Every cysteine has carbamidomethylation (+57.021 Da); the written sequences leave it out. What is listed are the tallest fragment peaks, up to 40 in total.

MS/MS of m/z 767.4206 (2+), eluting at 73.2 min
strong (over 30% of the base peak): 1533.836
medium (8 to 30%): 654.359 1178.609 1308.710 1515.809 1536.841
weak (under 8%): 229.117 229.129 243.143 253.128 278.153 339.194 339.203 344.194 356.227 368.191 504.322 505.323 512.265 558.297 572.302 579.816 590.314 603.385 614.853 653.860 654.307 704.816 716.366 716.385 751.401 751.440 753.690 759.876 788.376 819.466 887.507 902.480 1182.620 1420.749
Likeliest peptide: LNKPFDSEVLLMK
Reliability: secure
Mods: none | Formula: C70H116N16O20S | Theoretical neutral mass: 1532.8273 Da | Backbone bonds with an ion: 8 of 12 | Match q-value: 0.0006 | Neutral mass: 1532.827 Da | Termini: one end was not made by the enzyme | Residues whose order the peaks leave open: P4-D6, S7-E8, M12-K13
Fragment ions:
278.153: y2 +MK
504.322: y4 +LL
603.385: y5 +V
819.466: y7 +SE
1178.609: y10 +PFD
653.860: y11++ +K
1420.749: y12 +N
356.227: b3 +LNK
572.302: b10++
339.203: b3-NH3
1533.836: prec
654.359: y11++ isotope

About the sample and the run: Sample: Flavobacterium johnsoniae. Sample details: medium: CYE medium. Digest: trypsin. Mass spectrometer: timsTOF Pro.